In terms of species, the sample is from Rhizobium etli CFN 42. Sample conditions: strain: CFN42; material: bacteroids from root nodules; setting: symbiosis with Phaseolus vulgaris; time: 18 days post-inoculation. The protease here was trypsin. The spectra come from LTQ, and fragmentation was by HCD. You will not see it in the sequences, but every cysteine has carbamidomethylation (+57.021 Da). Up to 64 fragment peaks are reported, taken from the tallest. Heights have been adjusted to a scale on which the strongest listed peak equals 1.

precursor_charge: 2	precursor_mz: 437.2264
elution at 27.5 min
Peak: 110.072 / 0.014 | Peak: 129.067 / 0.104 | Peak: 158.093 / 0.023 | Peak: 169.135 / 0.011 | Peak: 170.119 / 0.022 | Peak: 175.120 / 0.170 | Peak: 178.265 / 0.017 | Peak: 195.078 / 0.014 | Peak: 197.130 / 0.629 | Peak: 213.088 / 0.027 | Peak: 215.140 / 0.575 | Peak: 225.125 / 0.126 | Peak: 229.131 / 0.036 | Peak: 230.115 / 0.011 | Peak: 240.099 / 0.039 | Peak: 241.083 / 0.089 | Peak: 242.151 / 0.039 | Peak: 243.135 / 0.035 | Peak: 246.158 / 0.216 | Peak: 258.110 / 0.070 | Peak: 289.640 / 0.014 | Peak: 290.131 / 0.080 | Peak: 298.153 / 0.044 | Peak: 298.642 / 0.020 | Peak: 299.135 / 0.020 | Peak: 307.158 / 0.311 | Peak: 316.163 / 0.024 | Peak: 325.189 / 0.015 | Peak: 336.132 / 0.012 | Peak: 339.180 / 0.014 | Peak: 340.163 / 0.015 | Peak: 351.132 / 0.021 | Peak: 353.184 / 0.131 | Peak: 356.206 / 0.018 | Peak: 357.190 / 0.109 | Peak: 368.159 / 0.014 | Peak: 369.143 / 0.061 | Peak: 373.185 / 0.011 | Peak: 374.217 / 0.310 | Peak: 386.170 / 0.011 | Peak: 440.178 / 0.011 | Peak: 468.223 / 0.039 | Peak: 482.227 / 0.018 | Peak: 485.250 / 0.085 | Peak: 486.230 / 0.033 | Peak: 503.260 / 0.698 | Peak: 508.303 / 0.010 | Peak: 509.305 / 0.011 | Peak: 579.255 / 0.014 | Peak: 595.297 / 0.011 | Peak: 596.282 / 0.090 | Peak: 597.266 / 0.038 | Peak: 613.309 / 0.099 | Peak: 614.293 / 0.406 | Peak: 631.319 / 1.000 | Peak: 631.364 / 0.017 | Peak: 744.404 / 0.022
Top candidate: EIQEQAR (almost certain, 99%)
PTMs: none
Precursor error: +3.5 ppm
Intensity explained: 76%
Backbone bonds with an ion: 6 of 6
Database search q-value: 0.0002
Source protein: Probable phosphoketolase (RHE_CH03442, Q2K4N7)
Observed mass: 872.438 Da
Residues whose order the peaks leave open: none
Labelled peaks:
Peak: 110.072 / 0.014 (n/a) | Peak: 129.067 / 0.104 (n/a) | Peak: 158.093 / 0.023 (y1-NH3) | Peak: 169.135 / 0.011 (n/a) | Peak: 170.119 / 0.022 (n/a) | Peak: 175.120 / 0.170 (y1) | Peak: 178.265 / 0.017 (n/a) | Peak: 195.078 / 0.014 (n/a) | Peak: 197.130 / 0.629 (n/a) | Peak: 213.088 / 0.027 (n/a) | Peak: 215.140 / 0.575 (a2) | Peak: 225.125 / 0.126 (b2-H2O) | Peak: 229.131 / 0.036 (y2-NH3) | Peak: 230.115 / 0.011 (int(QE-CO)) | Peak: 240.099 / 0.039 (int(QE-H2O)) | Peak: 241.083 / 0.089 (n/a) | Peak: 242.151 / 0.039 (int(IQ)) | Peak: 243.135 / 0.035 (b2) | Peak: 246.158 / 0.216 (y2) | Peak: 258.110 / 0.070 (int(QE)) | Peak: 289.640 / 0.014 (n/a) | Peak: 290.131 / 0.080 (n/a) | Peak: 298.153 / 0.044 (n/a) | Peak: 298.642 / 0.020 (n/a) | Peak: 299.135 / 0.020 (n/a) | Peak: 307.158 / 0.311 (y5-H2O 2+) | Peak: 316.163 / 0.024 (y5 2+) | Peak: 325.189 / 0.015 (n/a) | Peak: 336.132 / 0.012 (n/a) | Peak: 339.180 / 0.014 (n/a) | Peak: 340.163 / 0.015 (n/a) | Peak: 351.132 / 0.021 (n/a) | Peak: 353.184 / 0.131 (b3-H2O) | Peak: 356.206 / 0.018 (y3-H2O) | Peak: 357.190 / 0.109 (y3-NH3) | Peak: 368.159 / 0.014 (int(QEQ-H2O)) | Peak: 369.143 / 0.061 (n/a) | Peak: 373.185 / 0.011 (n/a) | Peak: 374.217 / 0.310 (y3) | Peak: 386.170 / 0.011 (int(QEQ)) | Peak: 440.178 / 0.011 (n/a) | Peak: 468.223 / 0.039 (n/a) | Peak: 482.227 / 0.018 (b4-H2O) | Peak: 485.250 / 0.085 (y4-H2O) | Peak: 486.230 / 0.033 (y4-NH3) | Peak: 503.260 / 0.698 (y4) | Peak: 508.303 / 0.010 (n/a) | Peak: 509.305 / 0.011 (n/a) | Peak: 579.255 / 0.014 (n/a) | Peak: 595.297 / 0.011 (n/a) | Peak: 596.282 / 0.090 (n/a) | Peak: 597.266 / 0.038 (n/a) | Peak: 613.309 / 0.099 (y5-H2O) | Peak: 614.293 / 0.406 (y5-NH3) | Peak: 631.319 / 1.000 (y5) | Peak: 631.364 / 0.017 (n/a) | Peak: 744.404 / 0.022 (y6)